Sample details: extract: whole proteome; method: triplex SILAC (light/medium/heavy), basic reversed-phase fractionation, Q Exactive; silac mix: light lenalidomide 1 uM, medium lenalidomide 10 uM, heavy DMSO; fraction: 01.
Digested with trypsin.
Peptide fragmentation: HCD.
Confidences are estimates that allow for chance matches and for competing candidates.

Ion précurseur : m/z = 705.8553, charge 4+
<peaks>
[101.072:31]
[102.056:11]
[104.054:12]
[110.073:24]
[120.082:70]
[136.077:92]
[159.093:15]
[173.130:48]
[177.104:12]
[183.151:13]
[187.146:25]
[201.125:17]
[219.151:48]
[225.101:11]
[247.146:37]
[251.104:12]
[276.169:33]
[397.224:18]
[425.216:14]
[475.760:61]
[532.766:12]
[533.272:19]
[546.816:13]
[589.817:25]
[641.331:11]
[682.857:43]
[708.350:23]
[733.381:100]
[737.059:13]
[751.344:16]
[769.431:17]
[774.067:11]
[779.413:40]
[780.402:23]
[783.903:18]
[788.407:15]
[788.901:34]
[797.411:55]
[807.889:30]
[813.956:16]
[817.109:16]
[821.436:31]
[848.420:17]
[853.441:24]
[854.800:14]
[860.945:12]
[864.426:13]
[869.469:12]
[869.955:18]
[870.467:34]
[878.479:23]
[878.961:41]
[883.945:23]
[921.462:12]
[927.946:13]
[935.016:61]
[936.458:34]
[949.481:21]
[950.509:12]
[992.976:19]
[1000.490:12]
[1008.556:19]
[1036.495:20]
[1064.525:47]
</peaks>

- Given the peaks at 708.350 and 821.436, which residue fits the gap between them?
  The two peaks differ by 113.086; this matches leucine or isoleucine (L/I), residue mass 113.084.

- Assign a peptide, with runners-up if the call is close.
  SLSHPWLQDYQTWLDLREFETR (very high)

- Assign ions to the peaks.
  733.381 y11++, 136.077 Imm-Y, 120.082 Imm-F, 475.760 y7++, 797.411 y12++, 173.130 a2, 1064.525 b9, 682.857 y10++, 936.458 y14++, 788.901 y12-NH3++, 276.169 y2, 821.436 b7, 101.072 Imm-Q, 589.817 y9++, 110.073 Imm-H, 708.350 b6, 533.272 y8++, 397.224 a4, 201.125 b2, 788.407 y12-H2O++, 159.093 Imm-W, 425.216 b4, 927.946 y14-NH3++, 950.509 y7, 532.766 b9++, 1000.490 y15++, 102.056 Imm-E, 225.101 internal-SH

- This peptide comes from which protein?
  Serine/threonine-protein kinase D3 (PRKD3, O94806), residues 826 to 847.

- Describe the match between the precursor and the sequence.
  The expected m/z is 705.8490, making the error +9.0 ppm.

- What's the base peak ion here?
  m/z 733.381 is identified as y11++, representing the last 11 residues (TWLDLREFETR), charge 2+.

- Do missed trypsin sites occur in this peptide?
  Missed cleavages: 1; C-terminal to R17.